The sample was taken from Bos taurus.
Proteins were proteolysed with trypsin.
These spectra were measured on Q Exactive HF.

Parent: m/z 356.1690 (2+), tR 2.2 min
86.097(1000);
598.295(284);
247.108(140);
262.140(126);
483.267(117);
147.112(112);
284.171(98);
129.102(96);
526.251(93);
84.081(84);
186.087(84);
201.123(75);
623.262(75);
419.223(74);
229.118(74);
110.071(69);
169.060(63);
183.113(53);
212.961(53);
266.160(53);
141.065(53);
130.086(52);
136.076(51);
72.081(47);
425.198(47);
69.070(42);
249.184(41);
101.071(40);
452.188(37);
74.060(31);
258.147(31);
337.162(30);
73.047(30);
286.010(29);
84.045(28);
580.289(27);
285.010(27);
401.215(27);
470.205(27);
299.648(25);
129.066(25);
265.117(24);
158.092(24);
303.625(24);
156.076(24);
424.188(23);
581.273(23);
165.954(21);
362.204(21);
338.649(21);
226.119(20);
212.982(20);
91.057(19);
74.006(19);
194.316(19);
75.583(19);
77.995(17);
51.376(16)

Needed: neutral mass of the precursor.
710.323 Da. Working: subtract the proton mass 1.00728 from the m/z, then multiply by 2.

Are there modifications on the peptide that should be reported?
No, none to report.

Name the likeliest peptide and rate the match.
- GAGTYDK: 98%

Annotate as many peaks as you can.
74.060: imm(T), 84.081: imm(K-NH3), 101.071: a2, 129.066: b2, 129.102: y1-H2O, 130.086: y1-NH3, 136.076: imm(Y), 147.112: y1, 158.092: a3, 186.087: b3, 262.140: y2, 425.198: y3, 526.251: y4

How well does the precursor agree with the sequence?
Error in ppm: -0.1 (calculated m/z 356.1690).